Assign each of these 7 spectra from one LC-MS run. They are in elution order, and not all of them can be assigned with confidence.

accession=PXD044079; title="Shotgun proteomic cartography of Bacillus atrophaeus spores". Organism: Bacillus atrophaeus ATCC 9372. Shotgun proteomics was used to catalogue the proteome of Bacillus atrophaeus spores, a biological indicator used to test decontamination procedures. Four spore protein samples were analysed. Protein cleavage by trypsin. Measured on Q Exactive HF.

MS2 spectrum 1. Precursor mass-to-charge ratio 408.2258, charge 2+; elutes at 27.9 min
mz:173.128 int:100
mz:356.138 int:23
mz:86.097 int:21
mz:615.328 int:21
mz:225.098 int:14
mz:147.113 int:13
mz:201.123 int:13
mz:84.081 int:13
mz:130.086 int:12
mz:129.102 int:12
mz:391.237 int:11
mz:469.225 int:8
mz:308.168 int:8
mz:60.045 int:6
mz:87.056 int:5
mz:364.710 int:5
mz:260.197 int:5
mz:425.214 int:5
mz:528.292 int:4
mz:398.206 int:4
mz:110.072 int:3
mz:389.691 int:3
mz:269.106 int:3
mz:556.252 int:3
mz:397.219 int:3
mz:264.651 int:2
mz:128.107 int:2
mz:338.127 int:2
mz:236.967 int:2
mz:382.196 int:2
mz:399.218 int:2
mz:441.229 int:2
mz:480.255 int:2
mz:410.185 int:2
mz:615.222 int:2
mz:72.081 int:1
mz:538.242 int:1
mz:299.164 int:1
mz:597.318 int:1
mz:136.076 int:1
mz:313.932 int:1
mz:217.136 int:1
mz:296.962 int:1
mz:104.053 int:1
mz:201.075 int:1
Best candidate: SLSHMLK
Reliability: near certain, 99%
Molecular formula: C35H62N10O10S
Error: -0.1 ppm
Matched intensity: 91%
Bond coverage: 6 of 6
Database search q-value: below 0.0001
Taxon: Bacillus atrophaeus
Observed mass: 814.437 Da
Residues the ladder does not order: none
Assignments: 147.113: y_1, 260.197: y_2, 391.237: y_3, 528.292: y_4, 264.651: y_4 2+, 615.328: y_5, 308.168: y_5 2+, 364.710: y_6 2+, 201.123: b_2, 425.214: b_4, 556.252: b_5, 129.102: y_1-H2O, 130.086: y_1-NH3, 597.318: y_5-H2O, 299.164: y_5-H2O 2+, 538.242: b_5-H2O, 60.045: a_1, 173.128: a_2, 397.219: a_4, 399.218: precursor-H2O 2+, 225.098: int SH, 269.106: int HM, 338.127: int SHM-H2O, 356.138: int SHM, 469.225: int LSHM, 84.081: immonium K-NH3, 86.097: immonium L/I, 104.053: immonium M, 110.072: immonium H

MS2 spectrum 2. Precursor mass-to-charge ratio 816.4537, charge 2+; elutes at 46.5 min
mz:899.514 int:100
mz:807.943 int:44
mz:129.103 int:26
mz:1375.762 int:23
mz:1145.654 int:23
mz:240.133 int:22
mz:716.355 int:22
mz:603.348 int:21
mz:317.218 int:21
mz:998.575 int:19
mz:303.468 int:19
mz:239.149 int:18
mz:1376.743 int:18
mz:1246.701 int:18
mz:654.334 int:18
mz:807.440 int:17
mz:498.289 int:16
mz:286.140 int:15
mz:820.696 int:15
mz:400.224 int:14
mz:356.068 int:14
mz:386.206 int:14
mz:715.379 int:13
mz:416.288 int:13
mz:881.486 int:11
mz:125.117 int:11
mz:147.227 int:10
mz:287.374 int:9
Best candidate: QKETFVPLEEGKVK
Reliability: very likely, 90%
Molecular formula: C74H122N18O23
Error: -0.1 ppm
Matched intensity: 62%
Bond coverage: 5 of 13
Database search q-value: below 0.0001
Taxon: Bacillus atrophaeus
Observed mass: 1630.893 Da
Residues the ladder does not order: Q1-K2, P7-K14
Assignments: 899.514: y_8, 998.575: y_9, 1145.654: y_10, 1246.701: y_11, 1375.762: y_12, 386.206: b_3, 129.103: y_1-H2O, 239.149: b_2-H2O, 240.133: b_2-NH3, 715.379: b_6-H2O, 716.355: b_6-NH3, 807.440: precursor-H2O 2+, 807.943: precursor-NH3 2+

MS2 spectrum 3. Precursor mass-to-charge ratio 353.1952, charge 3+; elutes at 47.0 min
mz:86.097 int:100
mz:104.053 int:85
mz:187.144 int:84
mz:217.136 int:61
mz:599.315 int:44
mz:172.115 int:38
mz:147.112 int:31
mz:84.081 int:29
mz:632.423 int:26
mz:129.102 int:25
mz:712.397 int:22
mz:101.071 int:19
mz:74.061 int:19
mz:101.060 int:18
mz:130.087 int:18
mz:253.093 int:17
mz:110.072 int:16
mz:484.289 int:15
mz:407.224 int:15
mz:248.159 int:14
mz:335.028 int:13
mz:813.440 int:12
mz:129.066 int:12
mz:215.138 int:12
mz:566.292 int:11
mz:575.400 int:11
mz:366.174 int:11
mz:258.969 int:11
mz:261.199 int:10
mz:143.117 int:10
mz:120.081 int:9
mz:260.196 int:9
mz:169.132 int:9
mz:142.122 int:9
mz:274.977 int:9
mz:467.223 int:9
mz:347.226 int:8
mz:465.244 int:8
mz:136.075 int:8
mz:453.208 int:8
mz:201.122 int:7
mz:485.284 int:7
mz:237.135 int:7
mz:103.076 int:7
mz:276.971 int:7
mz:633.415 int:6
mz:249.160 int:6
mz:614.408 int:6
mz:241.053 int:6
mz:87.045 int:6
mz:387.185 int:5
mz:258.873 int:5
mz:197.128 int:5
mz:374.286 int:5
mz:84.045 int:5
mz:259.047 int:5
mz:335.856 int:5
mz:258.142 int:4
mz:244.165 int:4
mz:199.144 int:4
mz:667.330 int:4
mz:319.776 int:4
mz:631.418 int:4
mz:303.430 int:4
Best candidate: MLTIDHVTK
Reliability: near certain, 99%
Molecular formula: C46H80N12O14S
Error: +0.0 ppm
Matched intensity: 67%
Bond coverage: 7 of 8
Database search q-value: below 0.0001
Taxon: Bacillus atrophaeus
Observed mass: 1056.564 Da
Residues the ladder does not order: M1-L2
Assignments: 147.112: y_1, 74.061: y_1 2+, 248.159: y_2, 347.226: y_3, 484.289: y_4, 599.315: y_5, 712.397: y_6, 813.440: y_7, 407.224: y_7 2+, 129.102: y_1-H2O, 130.087: y_1-NH3, 217.136: a_2, 187.144: int LT-CO, 197.128: int LT-H2O, 201.122: int VT, 215.138: int LT, 237.135: int HV, 253.093: int DH, 366.174: int IDH, 453.208: int DHVT, 465.244: int IDHV, 467.223: int TIDH, 84.081: immonium K-NH3, 86.097: immonium L/I, 104.053: immonium M, 110.072: immonium H

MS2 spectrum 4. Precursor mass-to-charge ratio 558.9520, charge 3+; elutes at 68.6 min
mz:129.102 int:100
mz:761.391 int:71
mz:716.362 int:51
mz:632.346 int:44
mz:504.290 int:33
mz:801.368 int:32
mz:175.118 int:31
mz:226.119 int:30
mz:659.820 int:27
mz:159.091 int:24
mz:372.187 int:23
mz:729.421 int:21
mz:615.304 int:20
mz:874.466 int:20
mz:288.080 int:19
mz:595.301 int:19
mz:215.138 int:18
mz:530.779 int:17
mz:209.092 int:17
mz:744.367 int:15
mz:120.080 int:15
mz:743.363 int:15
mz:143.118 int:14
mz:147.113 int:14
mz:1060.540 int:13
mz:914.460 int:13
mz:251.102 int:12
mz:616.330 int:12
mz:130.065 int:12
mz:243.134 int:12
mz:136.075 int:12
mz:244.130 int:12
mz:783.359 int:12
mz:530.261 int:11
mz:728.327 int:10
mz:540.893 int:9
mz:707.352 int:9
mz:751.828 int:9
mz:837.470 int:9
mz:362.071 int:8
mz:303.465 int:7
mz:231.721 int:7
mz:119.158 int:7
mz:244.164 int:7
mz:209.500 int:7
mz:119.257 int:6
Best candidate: DKLEEWIEQSNRK
Reliability: near certain, 99%
Molecular formula: C72H115N21O25
Error: -1.9 ppm
Matched intensity: 69%
Bond coverage: 9 of 12
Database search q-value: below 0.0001
Taxon: Bacillus atrophaeus
Observed mass: 1673.834 Da
Residues the ladder does not order: D1-K2, S10-R12
Assignments: 147.113: y_1, 504.290: y_4, 632.346: y_5, 761.391: y_6, 874.466: y_7, 1060.540: y_8, 530.779: y_8 2+, 595.301: y_9 2+, 659.820: y_10 2+, 716.362: y_11 2+, 244.130: b_2, 615.304: b_5, 801.368: b_6, 914.460: b_7, 129.102: y_1-H2O, 744.367: y_6-NH3, 372.187: y_6-H2O 2+, 707.352: y_11-H2O 2+, 226.119: b_2-H2O, 783.359: b_6-H2O, 215.138: int LE-CO, 243.134: int LE, 159.091: immonium W

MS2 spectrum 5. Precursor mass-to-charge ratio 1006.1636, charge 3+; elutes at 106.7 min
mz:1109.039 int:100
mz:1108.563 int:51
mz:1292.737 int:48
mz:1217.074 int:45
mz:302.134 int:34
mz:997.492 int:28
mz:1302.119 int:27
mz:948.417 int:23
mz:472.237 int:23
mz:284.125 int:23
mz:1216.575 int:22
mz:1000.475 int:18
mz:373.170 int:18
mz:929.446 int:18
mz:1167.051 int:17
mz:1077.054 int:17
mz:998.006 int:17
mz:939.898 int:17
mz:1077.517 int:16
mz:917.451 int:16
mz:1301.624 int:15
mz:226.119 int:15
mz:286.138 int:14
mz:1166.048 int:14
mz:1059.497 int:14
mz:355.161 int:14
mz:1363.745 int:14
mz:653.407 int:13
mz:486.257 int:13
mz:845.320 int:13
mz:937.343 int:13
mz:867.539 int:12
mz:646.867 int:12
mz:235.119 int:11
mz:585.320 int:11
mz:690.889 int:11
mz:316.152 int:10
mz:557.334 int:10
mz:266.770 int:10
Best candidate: VSDLGITDPFDM[Oxidation]GSAMAPAAADTIKQHLK
Reliability: toss-up, 55%
Other possibilities: VSDLGITDPFDMGSAM[Oxidation]APAAADTIKQHLK (long shot, 35%)
The fragments leave the site open.
Taxon: Bacillus atrophaeus
Observed mass: 3015.469 Da
Assignments, taking the likeliest candidate: 653.407: y_5, 867.539: y_7, 1292.737: y_12, 646.867: y_12 2+, 1363.745: y_13, 1166.048: y_22 2+, 1216.575: y_23 2+, 1301.624: y_25 2+, 302.134: b_3, 472.237: b_5, 585.320: b_6, 284.125: b_3-H2O, 1302.119: b_26-NH3 2+, 1000.475: precursor-NH3 3+, 286.138: int DLG, 373.170: int SDLG, 1217.074: y_23 2+ 13C

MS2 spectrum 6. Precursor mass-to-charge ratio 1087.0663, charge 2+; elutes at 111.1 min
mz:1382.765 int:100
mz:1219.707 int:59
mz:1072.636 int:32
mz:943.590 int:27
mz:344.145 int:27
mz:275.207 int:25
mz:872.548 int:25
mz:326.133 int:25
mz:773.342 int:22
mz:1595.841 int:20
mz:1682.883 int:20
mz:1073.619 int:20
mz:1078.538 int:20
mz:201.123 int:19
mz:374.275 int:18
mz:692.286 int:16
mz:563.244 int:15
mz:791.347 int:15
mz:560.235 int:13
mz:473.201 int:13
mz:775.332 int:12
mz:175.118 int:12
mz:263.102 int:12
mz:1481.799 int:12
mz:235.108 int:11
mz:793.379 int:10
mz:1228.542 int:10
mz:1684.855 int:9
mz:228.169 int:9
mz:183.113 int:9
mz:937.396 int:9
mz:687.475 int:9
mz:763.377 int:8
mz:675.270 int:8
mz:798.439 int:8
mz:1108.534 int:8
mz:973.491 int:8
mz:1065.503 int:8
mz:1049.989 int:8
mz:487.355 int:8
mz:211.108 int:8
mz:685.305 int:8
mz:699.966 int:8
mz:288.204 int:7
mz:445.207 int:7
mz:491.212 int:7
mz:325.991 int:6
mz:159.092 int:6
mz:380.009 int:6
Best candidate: EVDFSNVYFEAGQSLLVKK
Reliability: near certain, 99%
Molecular formula: C100H153N23O31
Error: +3.6 ppm
Matched intensity: 71%
Bond coverage: 13 of 18
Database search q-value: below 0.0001
Taxon: Bacillus atrophaeus
Observed mass: 2172.118 Da
Residues the ladder does not order: E1-D3, G12-Q13, S14-L15
Assignments: 275.207: y_2, 374.275: y_3, 487.355: y_4, 687.475: y_6, 872.548: y_8, 943.590: y_9, 1072.636: y_10, 1219.707: y_11, 1382.765: y_12, 798.439: y_14 2+, 1682.883: y_15, 344.145: b_3, 491.212: b_4, 692.286: b_6, 791.347: b_7, 211.108: b_2-H2O, 326.133: b_3-H2O, 473.201: b_4-H2O, 560.235: b_5-H2O, 773.342: b_7-H2O, 937.396: b_8-NH3, 201.123: a_2, 1078.538: precursor-NH3 2+, 228.169: int VK, 235.108: int FS, 263.102: int DF

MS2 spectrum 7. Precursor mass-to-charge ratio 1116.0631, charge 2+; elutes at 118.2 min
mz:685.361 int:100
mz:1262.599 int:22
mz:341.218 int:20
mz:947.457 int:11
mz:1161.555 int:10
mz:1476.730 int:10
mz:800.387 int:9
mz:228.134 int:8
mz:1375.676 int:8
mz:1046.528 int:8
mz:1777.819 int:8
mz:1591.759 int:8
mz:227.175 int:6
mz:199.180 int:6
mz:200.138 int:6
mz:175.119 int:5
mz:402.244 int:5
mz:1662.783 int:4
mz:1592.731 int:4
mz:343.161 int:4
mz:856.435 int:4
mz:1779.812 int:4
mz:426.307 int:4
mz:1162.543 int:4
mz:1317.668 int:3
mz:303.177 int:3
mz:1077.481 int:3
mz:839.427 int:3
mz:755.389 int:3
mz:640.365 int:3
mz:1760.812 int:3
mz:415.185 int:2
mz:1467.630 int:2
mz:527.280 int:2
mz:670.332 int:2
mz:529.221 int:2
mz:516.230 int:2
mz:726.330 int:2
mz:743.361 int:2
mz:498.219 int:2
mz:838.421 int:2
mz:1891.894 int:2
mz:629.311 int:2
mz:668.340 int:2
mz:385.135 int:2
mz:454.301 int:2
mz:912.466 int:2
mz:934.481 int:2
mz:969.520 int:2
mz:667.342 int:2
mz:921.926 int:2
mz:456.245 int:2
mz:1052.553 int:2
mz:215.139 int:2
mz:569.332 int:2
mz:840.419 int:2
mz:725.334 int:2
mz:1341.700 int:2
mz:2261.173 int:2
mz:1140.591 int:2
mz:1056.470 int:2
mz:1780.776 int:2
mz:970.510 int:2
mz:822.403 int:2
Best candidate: LLNIDADTLTDVFDPGEVQR
Reliability: near certain, 99%
Molecular formula: C97H155N25O35
Error: -0.0 ppm
Matched intensity: 80%
Bond coverage: 16 of 19
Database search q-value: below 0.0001
Taxon: Bacillus atrophaeus
Observed mass: 2230.112 Da
Residues the ladder does not order: P15-E17
Assignments: 175.119: y_1, 303.177: y_2, 402.244: y_3, 685.361: y_6, 800.387: y_7, 947.457: y_8, 1046.528: y_9, 1161.555: y_10, 1262.599: y_11, 1375.676: y_12, 1476.730: y_13, 1591.759: y_14, 1662.783: y_15, 1777.819: y_16, 227.175: b_2, 341.218: b_3, 454.301: b_4, 569.332: b_5, 640.365: b_6, 755.389: b_7, 856.435: b_8, 969.520: b_9, 668.340: y_6-NH3, 838.421: b_8-H2O, 1052.553: b_10-H2O, 199.180: a_2, 426.307: a_4, 200.138: int LN-CO, 215.139: int TL, 228.134: int LN, 343.161: int NID, 456.245: int LNID